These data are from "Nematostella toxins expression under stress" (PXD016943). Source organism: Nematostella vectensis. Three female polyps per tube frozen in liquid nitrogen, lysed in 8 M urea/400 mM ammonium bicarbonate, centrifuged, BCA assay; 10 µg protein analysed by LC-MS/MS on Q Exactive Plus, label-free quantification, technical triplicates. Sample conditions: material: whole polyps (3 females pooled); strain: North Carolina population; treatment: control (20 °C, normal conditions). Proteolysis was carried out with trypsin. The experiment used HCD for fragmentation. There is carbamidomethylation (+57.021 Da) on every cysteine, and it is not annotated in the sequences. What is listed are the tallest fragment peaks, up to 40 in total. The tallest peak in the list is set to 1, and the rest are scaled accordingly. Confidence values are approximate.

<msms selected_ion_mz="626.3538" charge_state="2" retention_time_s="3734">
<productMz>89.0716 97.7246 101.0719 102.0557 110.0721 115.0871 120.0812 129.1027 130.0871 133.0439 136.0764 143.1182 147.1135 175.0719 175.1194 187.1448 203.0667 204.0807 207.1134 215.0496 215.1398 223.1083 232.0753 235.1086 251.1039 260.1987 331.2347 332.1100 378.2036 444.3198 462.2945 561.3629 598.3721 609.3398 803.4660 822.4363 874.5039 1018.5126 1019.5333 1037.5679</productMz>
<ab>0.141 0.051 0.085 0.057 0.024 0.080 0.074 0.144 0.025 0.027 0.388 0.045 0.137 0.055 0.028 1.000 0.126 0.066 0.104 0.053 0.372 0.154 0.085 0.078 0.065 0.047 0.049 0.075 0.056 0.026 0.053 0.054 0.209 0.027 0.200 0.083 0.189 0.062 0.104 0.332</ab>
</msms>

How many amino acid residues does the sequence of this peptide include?
The peptide is 12 residues long.

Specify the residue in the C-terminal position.
K = lysine.

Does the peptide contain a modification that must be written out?
None.

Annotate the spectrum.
[(147.1135, "y1 +K"), (260.1987, "y2 +I"), (462.2945, "y4 +TT"), (561.3629, "y5 +V"), (803.4660, "y8 +GNA"), (874.5039, "y9 +A"), (1037.5679, "y10 +Y"), (215.1398, "b2 +TI"), (378.2036, "b3 +Y"), (129.1027, "y1-H2O"), (130.0871, "y1-NH3"), (187.1448, "a2"), (207.1134, "YA-CO internal"), (235.1086, "YA internal"), (136.0764, "immonium Y")]

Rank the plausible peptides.
TIYAGNAVTTIK [confident, 99%]

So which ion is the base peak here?
m/z 187.1448 = a2; the first 2 residues (TI), charge 1+, minus CO.

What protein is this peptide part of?
Electron transfer flavoprotein subunit alpha (NEMVEDRAFT_v1g181047, A7RR94), residues 154 to 165.